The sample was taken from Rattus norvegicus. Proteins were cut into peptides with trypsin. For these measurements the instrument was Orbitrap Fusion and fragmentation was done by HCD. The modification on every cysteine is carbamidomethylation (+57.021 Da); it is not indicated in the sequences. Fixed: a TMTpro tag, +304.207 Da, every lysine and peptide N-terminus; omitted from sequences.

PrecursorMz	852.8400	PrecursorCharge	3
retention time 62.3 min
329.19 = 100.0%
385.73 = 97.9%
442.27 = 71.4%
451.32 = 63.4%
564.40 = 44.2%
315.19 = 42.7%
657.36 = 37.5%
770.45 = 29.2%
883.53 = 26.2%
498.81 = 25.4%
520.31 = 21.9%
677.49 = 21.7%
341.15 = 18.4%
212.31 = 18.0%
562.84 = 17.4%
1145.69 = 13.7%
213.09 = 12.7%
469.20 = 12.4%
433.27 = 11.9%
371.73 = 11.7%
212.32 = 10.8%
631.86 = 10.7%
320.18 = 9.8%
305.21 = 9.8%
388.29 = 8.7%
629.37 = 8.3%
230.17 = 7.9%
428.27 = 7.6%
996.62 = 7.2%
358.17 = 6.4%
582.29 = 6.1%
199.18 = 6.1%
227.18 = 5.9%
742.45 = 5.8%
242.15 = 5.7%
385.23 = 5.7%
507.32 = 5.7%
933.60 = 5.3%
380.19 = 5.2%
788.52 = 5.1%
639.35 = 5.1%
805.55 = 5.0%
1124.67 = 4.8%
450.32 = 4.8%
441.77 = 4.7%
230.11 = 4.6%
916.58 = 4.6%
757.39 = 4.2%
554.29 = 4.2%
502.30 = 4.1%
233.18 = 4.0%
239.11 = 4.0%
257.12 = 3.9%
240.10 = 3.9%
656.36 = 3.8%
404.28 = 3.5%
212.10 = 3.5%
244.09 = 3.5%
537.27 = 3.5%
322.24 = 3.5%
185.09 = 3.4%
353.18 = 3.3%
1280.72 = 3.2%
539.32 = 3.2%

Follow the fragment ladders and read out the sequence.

Precursor: m/z 852.8400; charge: 3+; neutral mass: 2555.498 Da.

We read the y series from the C-terminus, starting from water plus a proton (19.018):
y1 451.32: +432.30 = K(+304.21)
y2 564.40: +113.08 = L/I
y3 677.49: +113.09 = L/I
y4 805.55: +128.06 = Q
y5 933.60: +128.05 = Q
y7 1145.69: +212.09 = perhaps D + P (order unknown)
Last y ion to whole peptide (MH+): 1410.82 = an open gap

b-ion ladder, read starting at the N-terminus, from a single proton (1.007):
b1 433.27: +432.26 = Q with the terminal +304.21
b2 520.31: +87.04 = S
b3 657.36: +137.05 = H
b4 770.45: +113.09 = L/I
b5 883.53: +113.08 = L/I
b6 996.62: +113.09 = L/I
b7 1124.67: +128.05 = Q

From b 1124.67, y 1145.69 and the neutral mass: 287.15 = perhaps M + R (order unknown)

Sequence with mass gaps: QSHLLLQ{287.15}{212.09}QQLLK. Any L could be I.

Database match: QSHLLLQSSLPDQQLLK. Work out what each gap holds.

SSL weighs 287.148, for the gap of 287.15.
PD weighs 212.080, for the gap of 212.09.
Total: 2555.493 Da calculated, 2555.498 Da from the precursor.

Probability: 0.99
Identified fragments:
mz,ion
451.32,y1
564.40,y2
677.49,y3
805.55,y4
933.60,y5
1145.69,y7
433.27,b1
520.31,b2
657.36,b3
329.19,b3^2
770.45,b4
385.73,b4^2
883.53,b5
442.27,b5^2
996.62,b6
498.81,b6^2
1124.67,b7
562.84,b7^2
788.52,y4-NH3
916.58,y5-NH3
502.30,b2-H2O
639.35,b3-H2O
320.18,b3-H2O^2
1280.72,b9-H2O
629.37,a3
742.45,a4
185.09,internal-PD-CO
199.18,internal-LL-CO
213.09,internal-PD
227.18,internal-LL
242.15,internal-LQ
244.09,internal-DQ
257.12,internal-QQ
341.15,internal-PDQ
469.20,internal-PDQQ
582.29,internal-PDQQL
305.21,whole tag